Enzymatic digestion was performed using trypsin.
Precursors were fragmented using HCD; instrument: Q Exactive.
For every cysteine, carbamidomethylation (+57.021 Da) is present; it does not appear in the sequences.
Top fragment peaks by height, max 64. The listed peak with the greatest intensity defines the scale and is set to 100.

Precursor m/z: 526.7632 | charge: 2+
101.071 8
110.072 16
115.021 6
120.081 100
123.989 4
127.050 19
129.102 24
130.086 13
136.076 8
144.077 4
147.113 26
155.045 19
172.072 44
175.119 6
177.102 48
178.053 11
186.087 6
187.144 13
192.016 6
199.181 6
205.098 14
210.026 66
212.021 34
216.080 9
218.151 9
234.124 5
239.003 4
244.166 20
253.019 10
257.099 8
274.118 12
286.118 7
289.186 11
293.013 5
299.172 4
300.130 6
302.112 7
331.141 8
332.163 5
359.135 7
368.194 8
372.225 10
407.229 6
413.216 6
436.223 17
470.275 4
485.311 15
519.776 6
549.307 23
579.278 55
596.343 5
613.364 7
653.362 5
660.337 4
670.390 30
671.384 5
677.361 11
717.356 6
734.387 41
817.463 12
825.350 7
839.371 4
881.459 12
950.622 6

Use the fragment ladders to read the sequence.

The neutral mass is 1051.512 Da for the 2+ precursor at m/z 526.7632.

For the y series, read from the C-terminus and start from water plus a proton (19.018):
y1 147.113: +128.095 = K
y2 218.151: +71.038 = A
y3 289.186: +71.035 = A
y4 436.223: +147.037 = M(+15.99)
y5 549.307: +113.084 = L/I
y6 677.361: +128.054 = Q
y7 734.387: +57.026 = G
y8 881.459: +147.072 = F
Interval from the last y ion to the full peptide (MH+): 171.06 = possibly G + N

Result: <gap 171.06>FGQLM[Oxidation]AAK, incomplete where a mass is shown. Read L as L or I.

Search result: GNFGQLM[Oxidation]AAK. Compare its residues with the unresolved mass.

The gap of 171.06 is GN, calculated 171.064.
Total: 1051.512 Da calculated, 1051.512 Da from the precursor.

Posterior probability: 99%
Peak assignments: immonium Q 101.071 | immonium F 120.081 | y1-H2O 129.102 | y1-NH3 130.086 | a2 144.077 | y1 147.113 | b2-NH3 155.045 | b2 172.072 | y2 218.151 | y3 289.186 | int(GQL) 299.172 | b3-NH3 302.112 | int(LM[Oxidation]A) 332.163 | b4-NH3 359.135 | y4-CH4SO 372.225 | y4 436.223 | y5-CH4SO 485.311 | y5 549.307 | y6-CH4SO 613.364 | y6-NH3 660.337 | y7-CH4SO 670.390 | y6 677.361 | y7-NH3 717.356 | y7 734.387 | y8-CH4SO 817.463 | y8 881.459